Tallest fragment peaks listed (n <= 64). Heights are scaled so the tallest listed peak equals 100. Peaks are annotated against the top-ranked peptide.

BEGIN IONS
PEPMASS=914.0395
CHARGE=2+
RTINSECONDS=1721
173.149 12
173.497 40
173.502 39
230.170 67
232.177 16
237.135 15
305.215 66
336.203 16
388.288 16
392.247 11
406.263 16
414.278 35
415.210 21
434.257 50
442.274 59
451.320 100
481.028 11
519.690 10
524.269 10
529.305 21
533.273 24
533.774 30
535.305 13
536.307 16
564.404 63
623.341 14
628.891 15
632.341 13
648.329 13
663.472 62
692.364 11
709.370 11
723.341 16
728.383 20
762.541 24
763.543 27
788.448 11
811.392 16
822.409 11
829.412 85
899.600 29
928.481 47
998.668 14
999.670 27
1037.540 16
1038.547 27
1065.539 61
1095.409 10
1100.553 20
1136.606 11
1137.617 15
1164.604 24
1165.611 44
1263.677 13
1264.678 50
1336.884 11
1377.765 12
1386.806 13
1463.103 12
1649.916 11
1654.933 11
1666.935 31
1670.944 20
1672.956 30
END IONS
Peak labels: 451.320 -> y1, 829.412 -> b5, 305.215 -> cleaved tag, 564.404 -> y2, 663.472 -> y3, 1065.539 -> b7, 442.274 -> b1, 928.481 -> b6, 414.278 -> a1, 533.774 -> b7(2+) M+1, 899.600 -> y5, 1164.604 -> b8, 533.273 -> b7(2+), 762.541 -> y4, 529.305 -> b2, 415.210 -> b5(2+), 336.203 -> internal-VHV, 1037.540 -> a7, 237.135 -> internal-VH, 998.668 -> y6, 623.341 -> b9-H2O(2+), 1263.677 -> b9, 632.341 -> b9(2+), 1136.606 -> a8, 524.269 -> b7-H2O(2+)
Putative peptide: [TMTpro]-HSGQDVHVVLK[TMTpro]
Confidence: high
Formula: C69[13C]14H137N19[15N]4O22; Share of listed intensity explained: 52%; Protein's organism: Rattus norvegicus

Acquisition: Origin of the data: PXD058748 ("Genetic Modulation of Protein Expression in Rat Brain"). The sample was obtained from Rattus norvegicus. Protease used: trypsin. Fragmentation by HCD; spectra measured on Orbitrap Fusion.